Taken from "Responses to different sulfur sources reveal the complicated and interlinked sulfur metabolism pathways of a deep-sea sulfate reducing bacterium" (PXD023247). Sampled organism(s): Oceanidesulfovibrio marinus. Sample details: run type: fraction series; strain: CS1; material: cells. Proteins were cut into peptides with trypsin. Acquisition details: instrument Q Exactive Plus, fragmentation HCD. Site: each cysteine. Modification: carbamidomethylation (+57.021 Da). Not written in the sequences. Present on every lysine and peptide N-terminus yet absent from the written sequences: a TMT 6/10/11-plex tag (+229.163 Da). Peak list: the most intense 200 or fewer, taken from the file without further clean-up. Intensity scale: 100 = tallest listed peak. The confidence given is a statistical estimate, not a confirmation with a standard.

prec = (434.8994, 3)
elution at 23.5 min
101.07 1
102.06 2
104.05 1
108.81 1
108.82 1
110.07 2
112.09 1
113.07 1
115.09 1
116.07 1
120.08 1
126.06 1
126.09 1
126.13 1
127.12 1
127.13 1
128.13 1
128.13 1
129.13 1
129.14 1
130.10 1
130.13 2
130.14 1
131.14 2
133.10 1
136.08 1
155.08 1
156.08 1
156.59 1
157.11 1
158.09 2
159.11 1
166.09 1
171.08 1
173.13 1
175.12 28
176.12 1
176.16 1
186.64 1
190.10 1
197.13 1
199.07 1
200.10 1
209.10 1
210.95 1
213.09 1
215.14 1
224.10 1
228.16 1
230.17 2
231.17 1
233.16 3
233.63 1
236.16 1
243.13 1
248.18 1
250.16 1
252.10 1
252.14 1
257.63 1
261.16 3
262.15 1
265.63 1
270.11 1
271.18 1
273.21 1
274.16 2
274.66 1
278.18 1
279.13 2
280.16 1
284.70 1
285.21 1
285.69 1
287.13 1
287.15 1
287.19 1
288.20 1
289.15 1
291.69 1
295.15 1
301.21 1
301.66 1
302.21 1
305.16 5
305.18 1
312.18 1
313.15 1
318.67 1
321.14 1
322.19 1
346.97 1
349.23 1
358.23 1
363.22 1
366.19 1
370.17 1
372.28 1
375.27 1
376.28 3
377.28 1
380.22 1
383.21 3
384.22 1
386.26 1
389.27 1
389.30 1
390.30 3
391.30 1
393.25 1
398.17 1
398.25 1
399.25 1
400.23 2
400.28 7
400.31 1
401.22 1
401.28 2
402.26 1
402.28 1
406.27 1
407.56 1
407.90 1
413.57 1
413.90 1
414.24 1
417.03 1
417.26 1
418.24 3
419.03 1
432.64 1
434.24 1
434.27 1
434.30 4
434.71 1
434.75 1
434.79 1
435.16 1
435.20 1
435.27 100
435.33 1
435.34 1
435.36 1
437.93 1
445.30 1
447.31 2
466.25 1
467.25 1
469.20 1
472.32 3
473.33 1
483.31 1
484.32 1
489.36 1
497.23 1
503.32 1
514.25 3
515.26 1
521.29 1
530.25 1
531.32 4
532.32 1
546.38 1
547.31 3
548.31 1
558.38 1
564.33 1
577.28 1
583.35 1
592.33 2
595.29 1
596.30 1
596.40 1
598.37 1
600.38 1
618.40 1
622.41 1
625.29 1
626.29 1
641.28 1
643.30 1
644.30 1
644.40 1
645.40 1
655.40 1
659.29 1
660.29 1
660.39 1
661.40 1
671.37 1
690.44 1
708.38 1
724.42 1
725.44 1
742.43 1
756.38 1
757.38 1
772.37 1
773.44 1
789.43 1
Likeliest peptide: AVM(ox)LEMAHR [near certain]
Elemental formula: C52[13C]4H96N15[15N]O15S2
Theoretical neutral mass: 1301.6787 Da
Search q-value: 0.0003
Measured neutral mass: 1301.676 Da
Fragment assignments: 102.06 [imm. E] | 104.05 [imm. M] | 110.07 [imm. H] | 112.09 [imm. R-NH3] | 126.13 [tag reporter] | 127.12 [tag reporter] | 127.13 [tag reporter] | 128.13 [tag reporter] | 128.13 [tag reporter] | 129.13 [tag reporter] | 129.14 [tag reporter] | 130.13 [tag reporter] | 130.14 [tag reporter] | 131.14 [tag reporter] | 156.59 [y2^2+] | 157.11 [y1-H2O] | 158.09 [y1-NH3] | 175.12 [y1] | 176.12 [y1 isotope] | 209.10 [internal AH] | 215.14 [internal LE-CO] | 230.17 [whole tag] | 231.17 [whole tag isotope] | 243.13 [internal LE] | 257.63 [y4^2+] | 273.21 [a1] | 295.15 [y2-NH3] | 301.21 [b1] | 302.21 [b1 isotope] | 312.18 [y2] | 313.15 [y5-H2O^2+] | 366.19 [y3-NH3] | 372.28 [a2] | 383.21 [y3] | 384.22 [y3 isotope] | 400.28 [b2] | 413.57 [p-CH4SO^3+] | 413.90 [p-CH4SO^3+ isotope] | 414.24 [p-CH4SO^3+ 2nd isotope] | 483.31 [b3-CH4SO] | 484.32 [b3-CH4SO isotope] | 497.23 [y4-NH3] | 514.25 [y4] | 515.26 [y4 isotope] | 547.31 [b3] | 548.31 [b3 isotope] | 596.40 [b4-CH4SO] | 625.29 [y5-H2O] | 626.29 [y5-H2O isotope] | 643.30 [y5] | 644.30 [y5 isotope] | 660.39 [b4] | 661.40 [b4 isotope] | 725.44 [b5-CH4SO] | 756.38 [y6] | 757.38 [y6 isotope] | 789.43 [b5]